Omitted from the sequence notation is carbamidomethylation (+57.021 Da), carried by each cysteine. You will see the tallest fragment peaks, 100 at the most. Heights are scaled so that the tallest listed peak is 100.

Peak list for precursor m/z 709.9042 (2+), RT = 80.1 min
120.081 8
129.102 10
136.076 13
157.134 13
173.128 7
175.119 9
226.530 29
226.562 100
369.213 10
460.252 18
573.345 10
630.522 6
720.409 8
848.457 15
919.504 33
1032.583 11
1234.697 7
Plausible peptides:
1) AITTLAQFLPSTR (99%)
Molecular formula: C64H107N17O19 | Theoretical neutral mass: 1417.7929 Da | Neutral mass: 1417.794 Da
Peak assignments:
m/z 919.504: y8
m/z 460.252: y4
m/z 848.457: y7
m/z 157.134: a2
m/z 1032.583: y9
m/z 369.213: b4-H2O
m/z 573.345: y5
m/z 175.119: y1
m/z 120.081: imm(F)
m/z 720.409: y6
m/z 1234.697: y11

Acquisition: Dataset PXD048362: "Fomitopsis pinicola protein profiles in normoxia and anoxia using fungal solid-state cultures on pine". The analysed material came from Fomitopsis pinicola. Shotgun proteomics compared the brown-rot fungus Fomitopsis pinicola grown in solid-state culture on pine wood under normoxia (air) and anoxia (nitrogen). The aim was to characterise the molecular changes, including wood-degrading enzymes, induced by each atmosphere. Digestion was done with trypsin. Acquisition was done on Orbitrap Exploris 480.